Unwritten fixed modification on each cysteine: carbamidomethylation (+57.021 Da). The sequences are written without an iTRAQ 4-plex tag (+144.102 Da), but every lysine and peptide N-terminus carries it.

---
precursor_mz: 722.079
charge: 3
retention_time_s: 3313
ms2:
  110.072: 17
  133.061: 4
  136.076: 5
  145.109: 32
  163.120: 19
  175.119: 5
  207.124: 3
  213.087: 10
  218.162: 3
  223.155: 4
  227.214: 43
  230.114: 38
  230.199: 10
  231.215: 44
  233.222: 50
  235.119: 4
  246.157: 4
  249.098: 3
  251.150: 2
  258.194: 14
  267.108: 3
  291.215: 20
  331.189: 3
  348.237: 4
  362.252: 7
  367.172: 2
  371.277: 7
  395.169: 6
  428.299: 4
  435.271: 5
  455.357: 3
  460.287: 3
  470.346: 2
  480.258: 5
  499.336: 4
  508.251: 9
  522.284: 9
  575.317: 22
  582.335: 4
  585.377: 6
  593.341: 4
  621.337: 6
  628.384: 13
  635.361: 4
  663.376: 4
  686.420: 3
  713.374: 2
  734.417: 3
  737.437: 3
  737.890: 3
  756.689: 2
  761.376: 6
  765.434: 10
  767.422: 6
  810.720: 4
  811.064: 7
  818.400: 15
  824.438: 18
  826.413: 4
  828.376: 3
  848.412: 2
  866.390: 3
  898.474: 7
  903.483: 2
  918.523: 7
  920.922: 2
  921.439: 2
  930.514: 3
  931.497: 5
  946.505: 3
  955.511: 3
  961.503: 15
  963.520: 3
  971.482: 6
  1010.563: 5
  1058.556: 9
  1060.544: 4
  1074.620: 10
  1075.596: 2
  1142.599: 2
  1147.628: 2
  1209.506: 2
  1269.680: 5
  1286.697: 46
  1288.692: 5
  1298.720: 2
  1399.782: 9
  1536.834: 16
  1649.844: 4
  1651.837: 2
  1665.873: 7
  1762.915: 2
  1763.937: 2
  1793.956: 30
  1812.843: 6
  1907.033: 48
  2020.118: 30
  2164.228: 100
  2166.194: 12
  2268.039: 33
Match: IIGAEHIPDRPSVICAK
Match confidence: 99%
Modified residues: only the fixed ones
Chemical formula: C90[13C]6H162N26[15N]2O26S
Calculated mass: 2163.2078 Da
Explained intensity: 45%
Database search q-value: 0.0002
Observed mass: 2163.215 Da
Labelled peaks: 110.072 = H immonium, 145.109 = whole tag, 230.199 = a(1), 258.194 = b(1), 291.215 = y(1), 362.252 = y(2), 371.277 = b(2), 395.169 = GAEH internal, 428.299 = b(3), 499.336 = b(4), 522.284 = y(3), 628.384 = b(5), 635.361 = y(4), 663.376 = b(11)-H2O++, 765.434 = b(6), 824.438 = y(13)-H2O++, 918.523 = y(7), 1074.620 = y(8), 1269.680 = y(10)-NH3, 1286.697 = y(10), 1399.782 = y(11), 1536.834 = y(12), 1665.873 = y(13), 1793.956 = y(15), 1907.033 = y(16), 2164.228 = precursor
Probably co-isolated: IIVDTYGGAAPHGGGAFSGK [z=3] - 348.237 = y(2), 435.271 = y(3), 470.346 = b(3), 582.335 = y(4), 585.377 = b(4), 686.420 = b(5), 767.422 = y(7), 961.503 = y(9), 1058.556 = y(10)

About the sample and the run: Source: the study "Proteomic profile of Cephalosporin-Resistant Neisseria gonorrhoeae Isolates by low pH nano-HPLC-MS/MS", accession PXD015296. Derived from Neisseria gonorrhoeae. Sample conditions: material: cells; medium: GC agar; time: 20 h growth; extract: whole-cell lysate, tryptic peptides; itraq channels: reference strain ATCC 49226 (114) and three cephalosporin-resistant clinical isolates (115, 116, 117). enzyme=trypsin. The mass spectrometer was Q Exactive.